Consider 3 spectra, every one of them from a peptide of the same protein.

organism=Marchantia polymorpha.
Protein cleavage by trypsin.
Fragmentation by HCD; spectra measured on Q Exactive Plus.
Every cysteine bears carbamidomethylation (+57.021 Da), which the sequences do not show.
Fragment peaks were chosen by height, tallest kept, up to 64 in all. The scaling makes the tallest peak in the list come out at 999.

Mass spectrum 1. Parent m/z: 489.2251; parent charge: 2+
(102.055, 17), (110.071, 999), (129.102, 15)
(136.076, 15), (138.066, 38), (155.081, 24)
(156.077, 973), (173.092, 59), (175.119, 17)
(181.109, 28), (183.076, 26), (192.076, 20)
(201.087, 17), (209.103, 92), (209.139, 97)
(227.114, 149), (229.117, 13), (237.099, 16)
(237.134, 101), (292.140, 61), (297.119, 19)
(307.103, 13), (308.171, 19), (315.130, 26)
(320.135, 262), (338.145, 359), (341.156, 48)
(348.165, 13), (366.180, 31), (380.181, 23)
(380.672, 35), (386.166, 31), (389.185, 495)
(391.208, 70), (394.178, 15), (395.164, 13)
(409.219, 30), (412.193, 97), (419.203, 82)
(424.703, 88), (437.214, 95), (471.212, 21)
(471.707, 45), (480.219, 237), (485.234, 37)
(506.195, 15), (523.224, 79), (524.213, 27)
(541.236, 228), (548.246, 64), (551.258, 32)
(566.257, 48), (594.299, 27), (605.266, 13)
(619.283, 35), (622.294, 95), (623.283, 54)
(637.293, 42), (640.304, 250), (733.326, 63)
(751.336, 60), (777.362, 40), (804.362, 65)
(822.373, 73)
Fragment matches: y1 (156.077), y2 (227.114), y3 (341.156), y4 (412.193), y5 (541.236), y6 (640.304), y7 (777.362), y7++ (389.185), y8++ (424.703), b2 (201.087), b3 (338.145), b4 (437.214), b5 (566.257), b6 (637.293), b7 (751.336), b8 (822.373), y1-H2O (138.066), y2-H2O (209.103), y4-NH3 (395.164), y5-H2O (523.224), y5-NH3 (524.213), y6-H2O (622.294), y6-NH3 (623.283), y7-H2O++ (380.181), y7-NH3++ (380.672), b2-H2O (183.076), b3-H2O (320.135), b4-H2O (419.203), b5-H2O (548.246), b6-H2O (619.283), b7-H2O (733.326), b8-H2O (804.362), a1 (102.055), a2 (173.092), a4 (409.219), parent-H2O++ (480.219), internal HV-CO (209.139), internal VE (229.117), internal HV (237.134), internal EAN-H2O (297.119), internal AHV (308.171), internal EAN (315.130), internal HVE-H2O (348.165), internal HVE (366.180), internal EANA (386.166), H immonium (110.071)
Possible sequences:
- EAHVEANAH (very strong)

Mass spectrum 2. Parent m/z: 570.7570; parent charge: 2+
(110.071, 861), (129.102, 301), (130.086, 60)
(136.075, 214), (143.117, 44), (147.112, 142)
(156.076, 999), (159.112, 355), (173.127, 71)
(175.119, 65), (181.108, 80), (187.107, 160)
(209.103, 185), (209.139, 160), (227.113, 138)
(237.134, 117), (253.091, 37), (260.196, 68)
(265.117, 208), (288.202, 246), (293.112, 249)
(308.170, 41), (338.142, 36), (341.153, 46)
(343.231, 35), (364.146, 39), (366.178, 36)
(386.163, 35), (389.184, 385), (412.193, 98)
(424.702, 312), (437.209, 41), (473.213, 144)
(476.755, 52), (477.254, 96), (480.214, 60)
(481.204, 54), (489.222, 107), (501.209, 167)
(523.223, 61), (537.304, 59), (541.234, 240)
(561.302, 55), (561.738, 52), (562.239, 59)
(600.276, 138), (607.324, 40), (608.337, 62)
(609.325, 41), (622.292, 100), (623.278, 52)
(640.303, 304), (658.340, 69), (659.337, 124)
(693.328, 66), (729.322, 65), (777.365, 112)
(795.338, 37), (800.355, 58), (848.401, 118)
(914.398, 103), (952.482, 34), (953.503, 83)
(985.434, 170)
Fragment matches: y1 (156.076), y2 (227.113), y3 (341.153), y4 (412.193), y5 (541.234), y6 (640.303), y7 (777.365), y7++ (389.184), y8 (848.401), y8++ (424.702), y9++ (489.222), b2 (293.112), b3 (364.146), b4 (501.209), b5 (600.276), b6 (729.322), b7 (800.355), b8 (914.398), b9 (985.434), y2-H2O (209.103), y5-H2O (523.223), y6-H2O (622.292), y6-NH3 (623.278), y9-H2O++ (480.214), a2 (265.117), a4 (473.213), parent-NH3++ (562.239), internal HV-CO (209.139), internal HV (237.134), internal AHV (308.170), internal EAH (338.142), internal HVE (366.178), internal EANA (386.163), H immonium (110.071), Y immonium (136.075)
Possible sequences:
- YEAHVEANAH (very strong)

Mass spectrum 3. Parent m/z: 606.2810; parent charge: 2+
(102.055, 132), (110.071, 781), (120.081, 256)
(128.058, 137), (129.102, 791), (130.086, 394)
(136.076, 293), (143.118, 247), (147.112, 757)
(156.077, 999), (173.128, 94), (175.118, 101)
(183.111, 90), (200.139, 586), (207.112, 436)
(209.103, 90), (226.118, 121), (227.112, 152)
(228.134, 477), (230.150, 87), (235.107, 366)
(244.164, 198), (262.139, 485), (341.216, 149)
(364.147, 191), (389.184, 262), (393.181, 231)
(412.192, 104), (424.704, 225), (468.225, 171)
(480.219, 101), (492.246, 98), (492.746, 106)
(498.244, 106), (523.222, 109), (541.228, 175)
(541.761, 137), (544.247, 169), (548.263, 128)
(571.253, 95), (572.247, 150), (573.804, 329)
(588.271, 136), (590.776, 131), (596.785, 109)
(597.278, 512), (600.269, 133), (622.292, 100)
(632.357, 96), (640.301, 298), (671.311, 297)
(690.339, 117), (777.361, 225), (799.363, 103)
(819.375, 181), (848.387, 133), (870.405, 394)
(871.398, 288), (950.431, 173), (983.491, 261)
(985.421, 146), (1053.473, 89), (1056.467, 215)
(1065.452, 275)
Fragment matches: y1 (156.077), y2 (227.112), y4 (412.192), y5 (541.228), y6 (640.301), y7 (777.361), y7++ (389.184), y8 (848.387), y8++ (424.704), b2 (235.107), b3 (364.147), b5 (572.247), b6 (671.311), b8 (871.398), b9 (985.421), b10 (1056.467), y2-H2O (209.103), y5-H2O (523.222), y6-H2O (622.292), y9-H2O++ (480.219), a2 (207.112), a5 (544.247), parent-H2O++ (597.278), E immonium (102.055), H immonium (110.071), Y immonium (136.076)
Possible sequences:
- AYEAHVEANAH (strong)

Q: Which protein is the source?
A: Glycine cleavage system H protein (AXG93_1356s1060, A0A176WRY6).

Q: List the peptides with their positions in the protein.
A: AYEAHVEANAH (155-165), YEAHVEANAH (156-165), EAHVEANAH (157-165).

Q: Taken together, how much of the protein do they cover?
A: 11 of its 165 residues (7%).